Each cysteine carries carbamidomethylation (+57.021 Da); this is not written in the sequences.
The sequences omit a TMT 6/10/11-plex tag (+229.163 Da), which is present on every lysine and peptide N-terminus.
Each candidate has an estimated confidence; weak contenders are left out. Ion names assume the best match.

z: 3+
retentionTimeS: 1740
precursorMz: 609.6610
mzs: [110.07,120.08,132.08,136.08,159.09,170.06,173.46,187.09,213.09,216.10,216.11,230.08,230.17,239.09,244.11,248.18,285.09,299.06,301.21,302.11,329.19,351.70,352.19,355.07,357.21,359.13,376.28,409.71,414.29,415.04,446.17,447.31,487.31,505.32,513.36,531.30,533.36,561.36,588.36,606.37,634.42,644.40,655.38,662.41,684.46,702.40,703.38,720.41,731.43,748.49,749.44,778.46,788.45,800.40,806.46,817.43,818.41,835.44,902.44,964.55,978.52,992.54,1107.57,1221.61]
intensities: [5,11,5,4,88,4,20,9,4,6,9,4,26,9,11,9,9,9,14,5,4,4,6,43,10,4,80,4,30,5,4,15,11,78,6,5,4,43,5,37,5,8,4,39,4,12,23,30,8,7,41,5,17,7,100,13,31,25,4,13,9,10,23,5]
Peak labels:
376.28: y1
505.32: y2
606.37: y3
720.41: y4
835.44: y5
301.21: b1
414.29: b2
561.36: b3
662.41: b4
749.44: b5
806.46: b6
992.54: b7
1107.57: b8
1221.61: b9
487.31: y2-H2O
588.36: y3-H2O
702.40: y4-H2O
703.38: y4-NH3
351.70: y4-H2O^2
352.19: y4-NH3^2
817.43: y5-H2O
818.41: y5-NH3
409.71: y5-NH3^2
644.40: b4-H2O
731.43: b5-H2O
788.45: b6-H2O
533.36: a3
634.42: a4
778.46: a6
964.55: a7
216.10: internal NT
216.11: internal GW-CO
230.08: internal N[Deamidated]N
244.11: internal GW
302.11: internal WN[Deamidated]
359.13: internal GWN[Deamidated]
446.17: internal SGWN[Deamidated]
120.08: Imm-F
159.09: Imm-W
230.17: whole tag
Leading candidate: ALFTSGWN[Deamidated]NTEK [almost certain]
Mods: deamidation on N8
Chemical formula: C77[13C]8H129N17[15N]2O25
Error: -0.2 ppm
Share of listed intensity explained: 81%
From protein: Kelch-like protein 10 (KLHL10, Q6JEL2)
Protein positions: 66-77
Observed mass: 1825.961 Da
Order not shown by the fragments: none

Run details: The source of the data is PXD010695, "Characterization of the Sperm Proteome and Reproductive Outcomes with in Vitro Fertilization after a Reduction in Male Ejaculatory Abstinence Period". Derived from Homo sapiens. Conditions of this sample: material: sperm from semen; clinical group: normal. Protease: trypsin. MS instrument: Orbitrap Fusion | fragmentation: HCD.